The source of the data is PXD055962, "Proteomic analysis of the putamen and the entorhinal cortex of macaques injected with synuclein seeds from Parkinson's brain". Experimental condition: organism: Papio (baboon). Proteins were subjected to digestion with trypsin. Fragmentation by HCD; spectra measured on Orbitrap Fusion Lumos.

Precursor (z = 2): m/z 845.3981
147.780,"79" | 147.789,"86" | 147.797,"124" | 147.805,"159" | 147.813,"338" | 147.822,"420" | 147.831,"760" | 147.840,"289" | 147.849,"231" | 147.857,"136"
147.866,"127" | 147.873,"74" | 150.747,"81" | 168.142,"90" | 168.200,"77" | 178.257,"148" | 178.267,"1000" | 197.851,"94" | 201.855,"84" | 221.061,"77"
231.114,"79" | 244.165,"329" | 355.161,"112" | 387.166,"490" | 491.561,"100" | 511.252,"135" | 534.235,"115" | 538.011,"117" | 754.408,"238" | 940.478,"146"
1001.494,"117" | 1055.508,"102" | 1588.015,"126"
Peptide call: [Gln->pyro-Glu]-QFQFTDWPEQGVPK
Estimated probability: 0.90
Other contenders: none
PTMs: cyclisation to pyroglutamate on the N-terminus; Formula: C80H108N18O23; Monoisotopic mass: 1688.7835 Da; Cleavages seen: 6 of 13
Peaks accounted for:
231.11	a2
244.17	y2
355.16	int(PEQ)
387.17	b3
511.25	int(PEQGV)
534.24	b4
754.41	y7
940.48	y8
1055.51	y9